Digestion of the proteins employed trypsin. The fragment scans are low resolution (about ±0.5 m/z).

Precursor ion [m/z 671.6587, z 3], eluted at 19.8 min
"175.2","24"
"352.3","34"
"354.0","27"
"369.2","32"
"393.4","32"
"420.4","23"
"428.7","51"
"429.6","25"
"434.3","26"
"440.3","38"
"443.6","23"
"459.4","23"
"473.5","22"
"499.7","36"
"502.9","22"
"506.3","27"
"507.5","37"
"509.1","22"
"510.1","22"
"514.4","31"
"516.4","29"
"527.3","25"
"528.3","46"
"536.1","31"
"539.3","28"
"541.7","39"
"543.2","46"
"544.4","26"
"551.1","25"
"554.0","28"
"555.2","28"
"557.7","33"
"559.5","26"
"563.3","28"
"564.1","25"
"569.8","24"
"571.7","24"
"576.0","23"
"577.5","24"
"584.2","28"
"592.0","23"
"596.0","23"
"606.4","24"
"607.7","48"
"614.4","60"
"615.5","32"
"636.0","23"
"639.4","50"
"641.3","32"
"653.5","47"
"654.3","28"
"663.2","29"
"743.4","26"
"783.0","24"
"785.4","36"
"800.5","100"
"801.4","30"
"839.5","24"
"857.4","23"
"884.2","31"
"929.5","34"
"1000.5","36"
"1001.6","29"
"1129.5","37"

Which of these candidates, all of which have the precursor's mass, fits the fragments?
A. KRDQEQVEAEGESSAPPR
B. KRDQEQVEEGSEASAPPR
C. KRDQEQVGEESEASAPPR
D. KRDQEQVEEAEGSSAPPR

KRDQEQVEAEGESSAPPR, listed as A. Matching b and y ions: 18 for A, 14 for B, 12 for C and 16 for D.

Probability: 0.99
Fragment ions: 175.2 -> y1 | 369.2 -> y3 | 393.4 -> b6++ | 440.3 -> y4 | 507.5 -> b8++ | 527.3 -> y5 | 528.3 -> b4 | 607.7 -> b10++ | 614.4 -> y6 | 615.5 -> y6 isotope | 636.0 -> b11++ | 743.4 -> y7 | 785.4 -> b6 | 800.5 -> y8 | 801.4 -> y8 isotope | 929.5 -> y9 | 1000.5 -> y10 | 1001.6 -> y10 isotope | 1129.5 -> y11